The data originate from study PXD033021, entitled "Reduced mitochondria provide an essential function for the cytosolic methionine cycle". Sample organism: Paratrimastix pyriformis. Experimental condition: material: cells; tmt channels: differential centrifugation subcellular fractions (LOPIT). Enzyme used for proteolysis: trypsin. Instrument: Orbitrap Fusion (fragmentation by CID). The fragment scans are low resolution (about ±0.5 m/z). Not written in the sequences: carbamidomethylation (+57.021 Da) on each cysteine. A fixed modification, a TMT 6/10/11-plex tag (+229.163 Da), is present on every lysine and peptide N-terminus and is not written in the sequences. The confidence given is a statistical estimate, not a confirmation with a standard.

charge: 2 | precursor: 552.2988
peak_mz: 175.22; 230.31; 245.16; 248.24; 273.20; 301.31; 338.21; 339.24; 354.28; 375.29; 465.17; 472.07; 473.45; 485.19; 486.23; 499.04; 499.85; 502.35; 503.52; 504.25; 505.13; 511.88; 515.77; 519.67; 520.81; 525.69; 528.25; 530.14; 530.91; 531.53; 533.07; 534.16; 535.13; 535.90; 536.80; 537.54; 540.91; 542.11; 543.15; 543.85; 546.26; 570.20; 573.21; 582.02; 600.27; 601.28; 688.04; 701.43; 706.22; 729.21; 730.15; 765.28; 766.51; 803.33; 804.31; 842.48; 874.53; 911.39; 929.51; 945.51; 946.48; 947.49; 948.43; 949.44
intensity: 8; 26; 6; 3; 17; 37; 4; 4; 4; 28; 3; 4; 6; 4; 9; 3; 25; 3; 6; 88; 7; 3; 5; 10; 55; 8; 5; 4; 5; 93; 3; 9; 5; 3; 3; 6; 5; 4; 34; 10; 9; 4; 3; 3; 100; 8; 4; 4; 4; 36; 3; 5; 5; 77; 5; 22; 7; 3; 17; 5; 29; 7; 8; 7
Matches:
  APSDELSR (confidence 99%)
Calculated mass: 1102.5821 Da
Explained intensity: 55%
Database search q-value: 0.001
Protein: Uncharacterized protein (PAPYR_3081, A0ABQ8UNS4)
Location: 367-374
Taxon: Paratrimastix pyriformis
Peak assignments: y1 (175.22) | y2-NH3 (245.16) | a1 (273.20) | b1 (301.31) | y3 (375.29) | b3 (485.19) | y4-H2O (486.23) | y4 (504.25) | y4 isotope (505.13) | p-H2O++ (543.15) | b4 (600.27) | b4 isotope (601.28) | a5 (701.43) | y6 (706.22) | b5 (729.21) | b5 isotope (730.15) | y7 (803.33) | y7 isotope (804.31) | b6 (842.48) | b7 (929.51)